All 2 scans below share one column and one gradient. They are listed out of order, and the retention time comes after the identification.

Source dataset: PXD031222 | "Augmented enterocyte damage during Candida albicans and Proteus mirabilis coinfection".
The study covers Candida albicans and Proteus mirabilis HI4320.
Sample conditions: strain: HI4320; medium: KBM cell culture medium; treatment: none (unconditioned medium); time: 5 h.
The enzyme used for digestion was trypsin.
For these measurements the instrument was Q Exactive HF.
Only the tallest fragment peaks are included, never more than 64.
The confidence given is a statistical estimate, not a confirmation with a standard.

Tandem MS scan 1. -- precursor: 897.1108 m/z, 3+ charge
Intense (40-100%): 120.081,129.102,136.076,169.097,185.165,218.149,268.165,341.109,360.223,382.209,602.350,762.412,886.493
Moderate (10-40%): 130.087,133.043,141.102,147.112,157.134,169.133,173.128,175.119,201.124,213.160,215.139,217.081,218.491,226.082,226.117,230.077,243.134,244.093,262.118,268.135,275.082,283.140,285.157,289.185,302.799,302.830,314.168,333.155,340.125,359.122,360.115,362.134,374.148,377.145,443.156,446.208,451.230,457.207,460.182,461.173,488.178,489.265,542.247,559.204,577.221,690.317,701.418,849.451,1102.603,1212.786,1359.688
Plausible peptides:
  ENN[Deamidated]FALPAVNC[Carbamidomethyl]VGTDSINAVLEAAAK [strong, 95%]
Peak labels:
- immonium F, 120.081
- y6, 602.350
- PAV internal, 268.165
- b3-H2O, 341.109
- y1-H2O, 129.102
- y4, 360.223
- PAVN internal, 382.209
- y9, 886.493
- y2, 218.149
- y1, 147.112
- b4-H2O, 488.178
- VNC[Carbamidomethyl] internal, 374.148
- y5, 489.265
- b6, 690.317
- NN[Deamidated]F internal, 377.145
- y2-NH3, 201.124
- y14, 1359.688
- y3, 289.185
- b2, 244.093
- y1-NH3, 130.087
- b5, 577.221
- b3, 359.122
- AVN internal, 285.157
- y7, 701.418
- b2-H2O, 226.082
- LEA internal, 314.168
- b5-H2O, 559.204
- immonium C(cam), 133.043
tR = 166.5 min

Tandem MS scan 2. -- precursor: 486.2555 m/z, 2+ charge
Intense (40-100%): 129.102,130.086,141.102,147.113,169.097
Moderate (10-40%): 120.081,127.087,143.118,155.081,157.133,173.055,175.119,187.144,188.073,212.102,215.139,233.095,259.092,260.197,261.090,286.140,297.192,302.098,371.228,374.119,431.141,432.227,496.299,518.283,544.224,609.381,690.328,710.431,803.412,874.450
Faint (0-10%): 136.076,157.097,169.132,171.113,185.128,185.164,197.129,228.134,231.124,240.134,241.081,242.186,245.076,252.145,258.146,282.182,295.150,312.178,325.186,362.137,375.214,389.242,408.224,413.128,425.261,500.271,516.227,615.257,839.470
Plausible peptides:
  PAIGDEEIK [very strong, 99%]
Peak labels:
- b2, 169.097
- a2, 141.102
- y1-H2O, 129.102
- y1, 147.113
- y1-NH3, 130.086
- GDEE internal, 431.141
- IG-CO internal, 143.118
- y6, 690.328
- y2, 260.197
- EE internal, 259.092
- y8, 874.450
- y7, 803.412
- GDE internal, 302.098
- y4, 518.283
- IGD internal, 286.140
- y3-H2O, 371.228
- GD internal, 173.055
- DEE internal, 374.119
- AI-CO internal, 157.133
- IG internal, 171.113
- b3, 282.182
- y2-H2O, 242.186
- y3, 389.242
- y4-H2O, 500.271
- DE internal, 245.076
- AI internal, 185.128
- EE-H2O internal, 241.081
tR = 27.4 min